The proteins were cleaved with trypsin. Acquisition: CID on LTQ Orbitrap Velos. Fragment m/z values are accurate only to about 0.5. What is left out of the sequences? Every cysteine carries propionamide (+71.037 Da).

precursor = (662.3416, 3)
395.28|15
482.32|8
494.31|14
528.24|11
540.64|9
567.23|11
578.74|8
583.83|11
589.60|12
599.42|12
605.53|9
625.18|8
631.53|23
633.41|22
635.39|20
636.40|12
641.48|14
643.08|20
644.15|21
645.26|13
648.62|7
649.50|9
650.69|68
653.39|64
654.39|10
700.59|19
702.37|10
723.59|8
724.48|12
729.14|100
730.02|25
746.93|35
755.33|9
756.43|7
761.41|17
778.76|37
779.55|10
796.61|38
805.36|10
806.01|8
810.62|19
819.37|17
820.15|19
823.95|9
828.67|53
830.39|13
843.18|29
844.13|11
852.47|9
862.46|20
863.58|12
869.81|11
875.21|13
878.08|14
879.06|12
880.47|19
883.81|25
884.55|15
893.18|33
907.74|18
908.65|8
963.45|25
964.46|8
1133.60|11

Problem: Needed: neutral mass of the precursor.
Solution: 1984.003 Da, calculated as (m/z − 1.00728) × 3.

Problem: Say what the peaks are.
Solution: y(5) 633.41 | y(6) +Q 761.41 | y(7) +T 862.46 | y(8) +T 963.45 | y(8) 2+ 482.32 | y(10) +GL 1133.60 | y(11) 2+ +Q 631.53 | y(13) 2+ +IA 723.59 | y(15) 2+ +PL 828.67 | y(16) 2+ +E 893.18 | b(6) 653.39 | b(7) +A 724.48 | b(8) +Q 852.47 | b(6)-H2O 635.39 | b(6) iso1 654.39 | y(7) iso1 863.58 | y(8) iso1 964.46

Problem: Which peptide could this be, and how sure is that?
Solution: SIEPLIAQGLTTQDEVDR (very high, 99%)

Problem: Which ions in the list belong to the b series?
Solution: b6, b7 and b8.

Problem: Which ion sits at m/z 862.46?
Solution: m/z 862.46 corresponds to y(7), i.e. the last 7 residues (TQDEVDR), charge 1+.